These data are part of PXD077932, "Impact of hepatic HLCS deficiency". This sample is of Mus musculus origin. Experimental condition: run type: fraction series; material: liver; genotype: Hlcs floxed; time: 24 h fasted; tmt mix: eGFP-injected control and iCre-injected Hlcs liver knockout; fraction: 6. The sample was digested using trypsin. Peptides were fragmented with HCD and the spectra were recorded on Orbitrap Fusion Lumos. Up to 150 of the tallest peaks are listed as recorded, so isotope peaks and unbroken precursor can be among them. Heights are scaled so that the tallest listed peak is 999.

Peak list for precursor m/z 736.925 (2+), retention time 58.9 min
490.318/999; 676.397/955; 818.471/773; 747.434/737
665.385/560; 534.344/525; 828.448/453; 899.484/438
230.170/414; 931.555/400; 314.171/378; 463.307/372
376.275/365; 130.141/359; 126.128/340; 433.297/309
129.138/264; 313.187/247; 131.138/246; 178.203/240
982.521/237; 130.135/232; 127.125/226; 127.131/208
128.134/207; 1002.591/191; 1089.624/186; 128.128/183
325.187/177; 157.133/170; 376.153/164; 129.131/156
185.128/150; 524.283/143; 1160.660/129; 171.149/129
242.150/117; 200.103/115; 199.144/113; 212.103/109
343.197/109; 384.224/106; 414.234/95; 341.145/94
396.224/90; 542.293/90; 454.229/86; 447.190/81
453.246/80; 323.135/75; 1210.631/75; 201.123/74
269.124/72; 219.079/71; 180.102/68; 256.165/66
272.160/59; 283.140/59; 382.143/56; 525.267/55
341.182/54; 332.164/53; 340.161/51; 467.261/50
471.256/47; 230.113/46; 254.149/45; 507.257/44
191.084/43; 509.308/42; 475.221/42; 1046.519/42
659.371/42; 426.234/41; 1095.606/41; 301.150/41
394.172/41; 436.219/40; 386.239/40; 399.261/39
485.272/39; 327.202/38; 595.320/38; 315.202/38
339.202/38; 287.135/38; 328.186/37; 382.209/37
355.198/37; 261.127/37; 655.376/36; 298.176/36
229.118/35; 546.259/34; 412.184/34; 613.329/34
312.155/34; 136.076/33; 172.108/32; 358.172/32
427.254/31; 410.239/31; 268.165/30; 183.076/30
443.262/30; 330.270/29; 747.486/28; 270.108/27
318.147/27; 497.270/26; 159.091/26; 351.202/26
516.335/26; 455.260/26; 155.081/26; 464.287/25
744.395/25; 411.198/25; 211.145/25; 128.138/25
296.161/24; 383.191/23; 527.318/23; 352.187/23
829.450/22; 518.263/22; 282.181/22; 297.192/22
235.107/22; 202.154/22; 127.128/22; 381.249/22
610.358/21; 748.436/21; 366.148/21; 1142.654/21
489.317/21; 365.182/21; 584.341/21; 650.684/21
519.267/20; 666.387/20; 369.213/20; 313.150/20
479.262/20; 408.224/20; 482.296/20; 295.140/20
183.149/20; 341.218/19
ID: ALQASALAAWGGK(tmt), probability 0.99
Elemental formula: C64[13C]4H110N17[15N]O18
Intensity explained: 60%
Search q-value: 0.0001
From protein: Fructose-bisphosphate aldolase B (Aldob, Q91Y97)
Position in protein: 305-317
Neutral mass: 1471.835 Da
Order not shown by the fragments: A1-L2
Identified fragments: reporter (126.128), reporter (127.125), reporter (127.128), reporter (127.131), reporter (128.128), reporter (128.134), reporter (128.138), reporter (129.131), reporter (129.138), reporter (130.135), reporter (130.141), reporter (131.138), a(2) (157.133), W immonium (159.091), QA-CO internal (172.108), b(2) (185.128), QA internal (200.103), ASA-H2O internal (212.103), ASA internal (230.113), intact tag (230.170), LQ internal (242.150), SAL-H2O internal (254.149), ALA internal (256.165), QAS-H2O internal (269.124), SAL internal (272.160), QAS internal (287.135), b(3)-NH3 (296.161), b(3) (313.187), ALAA internal (327.202), ASAL internal (343.197), QASA internal (358.172), y(1) (376.275), b(4) (384.224), y(2) (433.297), a(5) (443.262), b(5)-H2O (453.246), b(5)-NH3 (454.229), b(5) (471.256), y(3) (490.318), b(6)-H2O (524.283), b(6)-NH3 (525.267), b(6) (542.293), b(7) (655.376), y(4)-NH3 (659.371), y(4) (676.397), y(5) (747.434), y(5) 13C (748.436), y(6) (818.471), y(7) (931.555), y(8) (1002.591), y(9) (1089.624), y(10)-H2O (1142.654), y(10) (1160.660)